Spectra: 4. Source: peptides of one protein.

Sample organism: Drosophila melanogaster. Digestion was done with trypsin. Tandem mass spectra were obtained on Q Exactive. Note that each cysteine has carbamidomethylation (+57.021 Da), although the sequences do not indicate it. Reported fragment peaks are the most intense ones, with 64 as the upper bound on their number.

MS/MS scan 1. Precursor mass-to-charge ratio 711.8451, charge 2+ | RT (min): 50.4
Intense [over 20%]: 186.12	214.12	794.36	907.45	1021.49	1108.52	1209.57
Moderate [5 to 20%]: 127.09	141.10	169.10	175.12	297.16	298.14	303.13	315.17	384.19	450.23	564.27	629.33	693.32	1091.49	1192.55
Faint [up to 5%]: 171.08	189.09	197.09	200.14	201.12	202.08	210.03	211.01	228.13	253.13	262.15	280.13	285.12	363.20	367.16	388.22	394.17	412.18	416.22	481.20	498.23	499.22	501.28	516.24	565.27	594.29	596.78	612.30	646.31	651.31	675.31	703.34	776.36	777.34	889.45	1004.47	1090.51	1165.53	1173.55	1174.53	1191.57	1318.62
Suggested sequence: NVTSNITENSTSR
P(correct): 0.99
Could also be: none found
Fragment ions: int(TS-H2O) = 171.08, y1 = 175.12, a2 = 186.12, int(TS) = 189.09, b2-NH3 = 197.09, int(NI-CO) = 200.14, int(VT) = 201.12, int(SN) = 202.08, b2 = 214.12, int(NI) = 228.13, y2 = 262.15, int(TSN-H2O) = 285.12, b3-H2O = 297.16, b3-NH3 = 298.14, int(TSN) = 303.13, b3 = 315.17, y3 = 363.20, b4-H2O = 384.19, int(TSNI) = 416.22, y4 = 450.23, b5-H2O = 498.23, b5-NH3 = 499.22, b5 = 516.24, y5 = 564.27, y11-NH3²⁺ = 596.78, b6-NH3 = 612.30, b6 = 629.33, y12-NH3²⁺ = 646.31, y6-H2O = 675.31, y6 = 693.32, precursor-NH3²⁺ = 703.34, y7-H2O = 776.36, y7-NH3 = 777.34, y7 = 794.36, y8 = 907.45, y9-NH3 = 1004.47, y9 = 1021.49, y10-H2O = 1090.51, y10-NH3 = 1091.49, y10 = 1108.52, y11-H2O = 1191.57, y11 = 1209.57

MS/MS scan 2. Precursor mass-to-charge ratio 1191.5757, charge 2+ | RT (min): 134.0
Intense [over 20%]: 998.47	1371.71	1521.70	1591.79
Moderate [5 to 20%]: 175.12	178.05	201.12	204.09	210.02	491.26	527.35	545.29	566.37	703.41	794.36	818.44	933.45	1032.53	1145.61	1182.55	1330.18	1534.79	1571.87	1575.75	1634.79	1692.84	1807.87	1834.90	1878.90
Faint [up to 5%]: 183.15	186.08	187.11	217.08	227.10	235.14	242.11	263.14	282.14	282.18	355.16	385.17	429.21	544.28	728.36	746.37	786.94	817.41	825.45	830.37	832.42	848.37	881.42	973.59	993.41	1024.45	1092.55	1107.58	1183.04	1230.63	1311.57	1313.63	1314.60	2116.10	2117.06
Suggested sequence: TVDSTADTGYPEIVDDVINTTR
P(correct): 0.90
Could also be: none found
Fragment ions: y1 = 175.12, b2 = 201.12, int(DT) = 217.08, int(PE) = 227.10, b4-H2O = 385.17, y4 = 491.26, y6 = 703.41, y7 = 818.44, b9 = 848.37, y8 = 933.45, b10-H2O = 993.41, y9 = 1032.53, y10 = 1145.61, precursor-H2O²⁺ = 1182.55, y12 = 1371.71, y13 = 1534.79, y14 = 1591.79, y15 = 1692.84, y16 = 1807.87, y17 = 1878.90

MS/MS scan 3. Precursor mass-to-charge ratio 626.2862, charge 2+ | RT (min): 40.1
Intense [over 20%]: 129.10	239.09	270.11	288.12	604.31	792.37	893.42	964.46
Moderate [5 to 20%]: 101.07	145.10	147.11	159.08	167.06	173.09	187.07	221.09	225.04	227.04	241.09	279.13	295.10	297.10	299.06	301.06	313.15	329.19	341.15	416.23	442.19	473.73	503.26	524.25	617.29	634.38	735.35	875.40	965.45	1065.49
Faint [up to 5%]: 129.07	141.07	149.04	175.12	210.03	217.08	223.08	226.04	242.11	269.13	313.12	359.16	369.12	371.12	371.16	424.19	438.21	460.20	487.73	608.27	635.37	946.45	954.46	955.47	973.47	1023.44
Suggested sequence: ADTATGMTSSGPR
P(correct): 0.99
Could also be: none found
Fragment ions: int(TA-CO) = 145.10, a2 = 159.08, int(TA) = 173.09, y1 = 175.12, b2 = 187.07, int(DT) = 217.08, int(SGP) = 242.11, b3-H2O = 270.11, b3 = 288.12, y3 = 329.19, b4-H2O = 341.15, b4 = 359.16, y4 = 416.23, y9-H2O²⁺ = 438.21, b5-H2O = 442.19, b5 = 460.20, y10-H2O²⁺ = 473.73, y5 = 503.26, y11-H2O²⁺ = 524.25, y6 = 604.31, y7 = 735.35, y8 = 792.37, y9-H2O = 875.40, y9 = 893.42, y10-H2O = 946.45, y10 = 964.46, y11 = 1065.49

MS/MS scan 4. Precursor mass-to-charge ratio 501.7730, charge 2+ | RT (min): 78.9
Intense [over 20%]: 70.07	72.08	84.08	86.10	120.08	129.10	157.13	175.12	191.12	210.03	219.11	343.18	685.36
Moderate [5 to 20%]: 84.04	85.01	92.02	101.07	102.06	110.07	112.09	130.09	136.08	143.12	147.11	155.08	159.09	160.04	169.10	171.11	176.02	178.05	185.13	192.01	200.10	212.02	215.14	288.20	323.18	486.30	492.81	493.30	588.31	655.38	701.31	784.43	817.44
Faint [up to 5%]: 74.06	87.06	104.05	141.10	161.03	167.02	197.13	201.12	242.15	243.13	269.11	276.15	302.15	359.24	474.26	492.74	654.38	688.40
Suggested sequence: AFVPNDIAR
P(correct): 0.99
Could also be: none found
Fragment ions: immonium P = 70.07, immonium V = 72.08, immonium L/I = 86.10, immonium N = 87.06, immonium R-NH3 = 112.09, immonium F = 120.08, int(IA-CO) = 157.13, y1 = 175.12, int(IA) = 185.13, a2 = 191.12, int(VP) = 197.13, b2 = 219.11, y6²⁺ = 343.18, y3 = 359.24, y4 = 474.26, y5 = 588.31, y6 = 685.36, y7 = 784.43

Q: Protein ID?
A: SAXO downstream of blistered (Sdb, A1Z9M5).